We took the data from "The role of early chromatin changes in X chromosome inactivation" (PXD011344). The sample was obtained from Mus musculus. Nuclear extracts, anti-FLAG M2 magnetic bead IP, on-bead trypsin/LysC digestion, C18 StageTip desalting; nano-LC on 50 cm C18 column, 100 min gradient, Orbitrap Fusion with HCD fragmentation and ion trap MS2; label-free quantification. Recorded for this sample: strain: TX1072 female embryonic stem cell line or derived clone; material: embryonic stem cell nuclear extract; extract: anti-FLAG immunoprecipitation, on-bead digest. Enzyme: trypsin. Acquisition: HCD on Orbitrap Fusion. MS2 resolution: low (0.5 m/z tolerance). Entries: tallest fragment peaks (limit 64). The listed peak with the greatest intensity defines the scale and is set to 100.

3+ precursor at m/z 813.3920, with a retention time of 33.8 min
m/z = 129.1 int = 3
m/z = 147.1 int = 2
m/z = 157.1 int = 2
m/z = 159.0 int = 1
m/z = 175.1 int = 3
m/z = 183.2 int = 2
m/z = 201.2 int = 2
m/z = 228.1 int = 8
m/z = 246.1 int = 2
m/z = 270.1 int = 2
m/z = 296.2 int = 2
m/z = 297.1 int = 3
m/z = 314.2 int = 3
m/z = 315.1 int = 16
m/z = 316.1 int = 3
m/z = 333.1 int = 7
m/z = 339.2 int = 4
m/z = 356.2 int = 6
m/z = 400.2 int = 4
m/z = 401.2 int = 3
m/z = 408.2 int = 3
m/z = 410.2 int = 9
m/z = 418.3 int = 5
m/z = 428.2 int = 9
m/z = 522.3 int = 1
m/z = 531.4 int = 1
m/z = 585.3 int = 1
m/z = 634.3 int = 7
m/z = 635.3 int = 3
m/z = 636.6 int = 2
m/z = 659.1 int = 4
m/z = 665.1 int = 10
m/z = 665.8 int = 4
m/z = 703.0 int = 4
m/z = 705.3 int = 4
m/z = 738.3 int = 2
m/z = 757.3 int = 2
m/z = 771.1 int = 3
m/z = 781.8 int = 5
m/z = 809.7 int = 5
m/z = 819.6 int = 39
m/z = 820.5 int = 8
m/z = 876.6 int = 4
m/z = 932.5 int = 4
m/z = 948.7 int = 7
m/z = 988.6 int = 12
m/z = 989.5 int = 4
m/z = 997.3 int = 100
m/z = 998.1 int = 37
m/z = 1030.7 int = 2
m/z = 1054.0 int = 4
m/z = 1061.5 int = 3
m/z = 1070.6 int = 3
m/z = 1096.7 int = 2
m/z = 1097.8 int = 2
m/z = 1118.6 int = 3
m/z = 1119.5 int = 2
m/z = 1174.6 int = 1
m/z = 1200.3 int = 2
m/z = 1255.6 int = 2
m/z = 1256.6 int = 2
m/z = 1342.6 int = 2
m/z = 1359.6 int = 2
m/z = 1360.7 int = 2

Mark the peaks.
129.1 (y1-H2O), 157.1 (b2-H2O), 175.1 (b2), 228.1 (b3-H2O), 246.1 (b3), 315.1 (b4-H2O), 333.1 (b4), 408.2 (y4), 410.2 (y8++), 418.3 (a5), 428.2 (b5-H2O), 634.3 (y6), 635.3 (y6 M+1), 665.1 (y20+++), 703.0 (y21+++), 705.3 (y7), 771.1 (y15++), 819.6 (y16++ or y8), 876.6 (y17++), 932.5 (y9), 948.7 (y19++), 997.3 (y20++), 1118.6 (y11), 1119.5 (y11 M+1), 1255.6 (y12), 1256.6 (y12 M+1), 1342.6 (y13)

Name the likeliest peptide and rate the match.
SSASLPGSNPPTSHSVLNAPESCAK
Probability correct: 99%